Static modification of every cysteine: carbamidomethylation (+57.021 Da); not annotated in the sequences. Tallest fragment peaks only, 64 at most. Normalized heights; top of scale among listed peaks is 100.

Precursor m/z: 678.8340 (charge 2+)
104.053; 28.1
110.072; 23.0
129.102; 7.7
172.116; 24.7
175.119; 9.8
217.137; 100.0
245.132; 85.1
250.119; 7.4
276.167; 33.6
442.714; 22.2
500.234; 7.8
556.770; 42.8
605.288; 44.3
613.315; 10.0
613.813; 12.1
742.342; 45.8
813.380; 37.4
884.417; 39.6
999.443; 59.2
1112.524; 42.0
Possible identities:
- MLIDAAHAEETR | almost certain, 99%
Modifications: none; Molecular formula: C56H93N17O20S; Precursor error: +2.3 ppm; Share of listed intensity explained: 94%; Bonds covered: 9 of 11; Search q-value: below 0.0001; Protein: Ribonuclease E (rne, A0A0H3CAR6); Residues: 5-16; Order not fixed by the main ion series: A8-E10
Annotated peaks:
104.053: Imm-M
110.072: Imm-H
175.119: y1
217.137: a2
245.132: b2
276.167: y2
442.714: y8++
500.234: y9++
556.770: y10++
605.288: y5
613.315: y11++
613.813: y11++ iso1
742.342: y6
813.380: y7
884.417: y8
999.443: y9
1112.524: y10

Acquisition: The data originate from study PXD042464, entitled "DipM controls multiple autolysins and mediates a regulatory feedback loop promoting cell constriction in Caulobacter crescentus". Species sampled: Caulobacter vibrioides. The sample: strain: NA1000 derivative; material: cells; extract: anti-FLAG co-immunoprecipitation after formaldehyde crosslinking. The proteins were cleaved with trypsin. Which instrument and fragmentation? Q Exactive Plus and HCD.